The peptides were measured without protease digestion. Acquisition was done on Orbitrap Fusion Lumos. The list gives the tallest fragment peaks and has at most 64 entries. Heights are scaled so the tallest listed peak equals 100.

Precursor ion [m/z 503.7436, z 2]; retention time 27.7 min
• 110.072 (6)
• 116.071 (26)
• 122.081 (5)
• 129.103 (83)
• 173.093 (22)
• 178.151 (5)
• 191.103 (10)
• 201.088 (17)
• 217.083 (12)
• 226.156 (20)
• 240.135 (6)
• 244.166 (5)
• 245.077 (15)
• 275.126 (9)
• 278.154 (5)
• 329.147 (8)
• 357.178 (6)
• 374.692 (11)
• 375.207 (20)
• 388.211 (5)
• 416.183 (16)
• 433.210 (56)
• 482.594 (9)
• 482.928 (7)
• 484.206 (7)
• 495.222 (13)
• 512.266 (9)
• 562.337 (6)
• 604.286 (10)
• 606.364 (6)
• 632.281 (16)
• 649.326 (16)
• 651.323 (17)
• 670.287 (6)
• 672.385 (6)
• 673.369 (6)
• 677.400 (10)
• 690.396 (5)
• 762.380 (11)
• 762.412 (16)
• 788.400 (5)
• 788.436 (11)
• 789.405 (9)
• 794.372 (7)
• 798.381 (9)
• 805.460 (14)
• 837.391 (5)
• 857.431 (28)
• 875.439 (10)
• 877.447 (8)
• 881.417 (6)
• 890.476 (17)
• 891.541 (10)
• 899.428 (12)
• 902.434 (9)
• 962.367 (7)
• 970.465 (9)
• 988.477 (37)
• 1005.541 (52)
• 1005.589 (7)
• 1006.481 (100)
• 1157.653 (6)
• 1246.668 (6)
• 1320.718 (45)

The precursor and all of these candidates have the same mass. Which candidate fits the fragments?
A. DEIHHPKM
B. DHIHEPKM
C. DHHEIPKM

Answer: A
b and y ion matches: 9 for A, 4 for B and 4 for C.

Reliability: 99%
Fragment assignments: 278.154 y2, 375.207 y3, 512.266 y4, 649.326 y5, 762.412 y6, 245.077 b2, 495.222 b4, 632.281 b5, 857.431 b7, 217.083 a2, 604.286 a5, 1006.481 prec, 110.072 imm(H)